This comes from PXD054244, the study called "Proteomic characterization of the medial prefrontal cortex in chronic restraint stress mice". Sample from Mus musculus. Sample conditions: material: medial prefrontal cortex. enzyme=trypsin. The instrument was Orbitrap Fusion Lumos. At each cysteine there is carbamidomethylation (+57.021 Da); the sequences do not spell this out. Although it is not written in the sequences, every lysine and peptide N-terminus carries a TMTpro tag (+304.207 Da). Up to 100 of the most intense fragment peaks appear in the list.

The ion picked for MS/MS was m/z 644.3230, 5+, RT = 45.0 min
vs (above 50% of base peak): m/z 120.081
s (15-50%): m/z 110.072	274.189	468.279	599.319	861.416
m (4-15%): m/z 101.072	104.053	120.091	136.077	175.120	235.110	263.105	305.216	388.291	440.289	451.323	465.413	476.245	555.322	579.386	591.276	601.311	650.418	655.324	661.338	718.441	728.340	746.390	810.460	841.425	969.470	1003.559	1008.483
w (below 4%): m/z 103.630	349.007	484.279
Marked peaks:
175.120	y1
274.189	y2
476.245	y4
591.276	y5
728.340	y6
841.425	y7
969.470	y8
661.338	y14 3+
468.279	b1
599.319	b2
746.390	b3
861.416	b4
1008.483	b5
440.289	a1
235.110	int. FD-CO
263.105	int. FD
101.072	imm. Q
104.053	imm. M
110.072	imm. H
120.081	imm. F
136.077	imm. Y
305.216	tag ion
Best hit: YMFDFLDEQADKHQIHDSDVR 99%
Mods: only the fixed ones
Monoisotopic mass: 3216.5795 Da
Precursor error: -0.3 ppm
Intensity explained: 82%
Cleavages seen: 13 of 20
Protein: Plexin-A1 (Plxna1, P70206)
Location: 1715-1735